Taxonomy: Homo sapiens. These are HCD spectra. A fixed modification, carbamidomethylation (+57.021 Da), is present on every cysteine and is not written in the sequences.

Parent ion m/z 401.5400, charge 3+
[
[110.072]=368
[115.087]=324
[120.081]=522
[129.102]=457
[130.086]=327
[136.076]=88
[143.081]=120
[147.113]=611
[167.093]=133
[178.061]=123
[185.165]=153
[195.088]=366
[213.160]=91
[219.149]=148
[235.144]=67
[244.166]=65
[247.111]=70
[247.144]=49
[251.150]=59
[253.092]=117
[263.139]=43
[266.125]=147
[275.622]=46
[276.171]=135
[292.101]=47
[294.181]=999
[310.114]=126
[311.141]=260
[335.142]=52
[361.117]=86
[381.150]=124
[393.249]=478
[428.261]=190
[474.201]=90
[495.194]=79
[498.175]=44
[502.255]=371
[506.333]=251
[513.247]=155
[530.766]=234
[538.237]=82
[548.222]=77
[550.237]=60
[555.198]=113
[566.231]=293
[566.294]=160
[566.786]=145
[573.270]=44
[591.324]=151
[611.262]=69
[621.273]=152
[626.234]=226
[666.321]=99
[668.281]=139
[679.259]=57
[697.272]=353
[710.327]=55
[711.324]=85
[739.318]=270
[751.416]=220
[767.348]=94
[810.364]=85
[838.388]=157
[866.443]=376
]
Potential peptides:
  AAGHDGGMIVFK (90%)
Mods: none
From protein: Coatomer subunit alpha (COPA, P53621)
Protein positions: 307-318
Residues whose order the peaks leave open: none
Interpreted peaks: 110.07 imm. H, 115.09 a2, 120.08 imm. F, 129.10 y1-H2O, 130.09 y1-NH3, 143.08 b2, 147.11 y1, 167.09 internal GH-CO, 185.17 internal IV-CO, 195.09 internal GH, 213.16 internal IV, 219.15 internal VF-CO, 247.14 internal VF, 253.09 internal HD, 266.13 internal AGH, 276.17 y2-H2O, 294.18 y2, 310.11 internal GHD, 361.12 internal DGGM, 381.15 internal AGHD, 393.25 y3, 502.26 y9++, 506.33 y4, 530.77 y10++, 538.24 a7, 548.22 b7-H2O, 566.23 b7, 679.26 b8-H2O, 697.27 b8, 751.42 y7, 866.44 y8